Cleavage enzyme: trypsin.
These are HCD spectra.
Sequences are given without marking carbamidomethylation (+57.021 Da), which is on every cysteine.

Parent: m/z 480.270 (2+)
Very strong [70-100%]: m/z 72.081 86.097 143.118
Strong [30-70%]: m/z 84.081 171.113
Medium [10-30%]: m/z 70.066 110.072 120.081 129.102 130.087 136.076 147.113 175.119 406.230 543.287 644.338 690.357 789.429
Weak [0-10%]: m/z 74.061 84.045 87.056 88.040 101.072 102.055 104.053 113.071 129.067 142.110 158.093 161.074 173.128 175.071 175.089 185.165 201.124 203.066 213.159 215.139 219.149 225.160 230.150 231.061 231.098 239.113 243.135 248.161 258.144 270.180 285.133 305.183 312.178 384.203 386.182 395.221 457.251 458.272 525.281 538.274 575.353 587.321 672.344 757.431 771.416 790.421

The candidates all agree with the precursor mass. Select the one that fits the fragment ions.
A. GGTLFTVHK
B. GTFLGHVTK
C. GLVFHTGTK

GLVFHTGTK, option C. Ion types: b and y; matched: 1 for A, 2 for B and 10 for C.

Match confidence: 0.99
Assigned peaks: y1 +K at 147.113, y2 +T at 248.161, y3 +G at 305.183, y4 +T at 406.230, y5 +H at 543.287, y6 +F at 690.357, y7 +V at 789.429, y7++ at 395.221, b2 +GL at 171.113, b3 +V at 270.180, y1-H2O at 129.102, y1-NH3 at 130.087, y2-H2O at 230.150, y5-H2O at 525.281, y6-H2O at 672.344, y7-H2O at 771.416, a2 at 143.118, internal LV-CO at 185.165, internal LV at 213.159, internal HT at 239.113, internal FH at 285.133, internal VFH at 384.203, internal FHT at 386.182, imm(V) at 72.081, imm(T) at 74.061, imm(K-NH3) at 84.081, imm(L/I) at 86.097, imm(H) at 110.072, imm(F) at 120.081